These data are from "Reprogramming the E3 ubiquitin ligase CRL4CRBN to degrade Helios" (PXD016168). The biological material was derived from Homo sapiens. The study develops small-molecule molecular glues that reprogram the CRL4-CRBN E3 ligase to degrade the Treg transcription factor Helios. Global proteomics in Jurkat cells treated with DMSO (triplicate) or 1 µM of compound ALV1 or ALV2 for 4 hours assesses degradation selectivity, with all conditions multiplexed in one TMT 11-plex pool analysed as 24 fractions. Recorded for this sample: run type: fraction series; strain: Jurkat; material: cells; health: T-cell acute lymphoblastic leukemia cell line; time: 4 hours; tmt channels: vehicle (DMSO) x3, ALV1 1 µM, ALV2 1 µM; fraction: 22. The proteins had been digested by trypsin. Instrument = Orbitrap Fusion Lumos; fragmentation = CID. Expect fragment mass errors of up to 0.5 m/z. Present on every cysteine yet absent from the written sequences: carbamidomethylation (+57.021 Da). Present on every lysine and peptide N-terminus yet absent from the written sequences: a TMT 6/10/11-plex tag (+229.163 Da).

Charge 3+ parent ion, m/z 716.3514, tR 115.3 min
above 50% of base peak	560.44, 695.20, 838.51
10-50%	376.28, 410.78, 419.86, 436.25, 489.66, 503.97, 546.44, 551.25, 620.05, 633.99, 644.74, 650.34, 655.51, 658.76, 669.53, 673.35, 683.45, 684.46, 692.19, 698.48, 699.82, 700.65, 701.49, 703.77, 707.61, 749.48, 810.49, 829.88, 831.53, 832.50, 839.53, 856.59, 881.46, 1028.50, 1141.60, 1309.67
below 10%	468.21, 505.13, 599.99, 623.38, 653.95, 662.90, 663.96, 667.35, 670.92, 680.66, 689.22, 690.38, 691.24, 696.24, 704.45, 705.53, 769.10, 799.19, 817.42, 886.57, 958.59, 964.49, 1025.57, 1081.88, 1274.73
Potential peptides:
#1 WSPTHPALFACVDGM(+15.99)GR: 0.99
PTMs: oxidation on M15; Monoisotopic mass: 2146.0291 Da; Backbone bonds with an ion: 10 of 16; Taxon: Homo sapiens; Neutral mass: 2146.032 Da; Cleavage: one end was not made by the enzyme; Residues the ladder does not order: W1-T4, P6-A7, G14-M15, G16-R17
Peak labels:
* 419.86 = b5²⁺
* 436.25 = y4
* 503.97 = b7²⁺
* 551.25 = y5
* 560.44 = b8²⁺
* 633.99 = b9²⁺
* 650.34 = y6
* 655.51 = y12²⁺
* 669.53 = b10²⁺
* 683.45 = b4-H2O
* 701.49 = b4
* 749.48 = b11²⁺
* 799.19 = b12²⁺
* 810.49 = y7
* 838.51 = b5
* 839.53 = b5 iso1
* 856.59 = b13²⁺
* 881.46 = y8
* 958.59 = b15²⁺
* 1028.50 = y9
* 1141.60 = y10
* 1309.67 = y12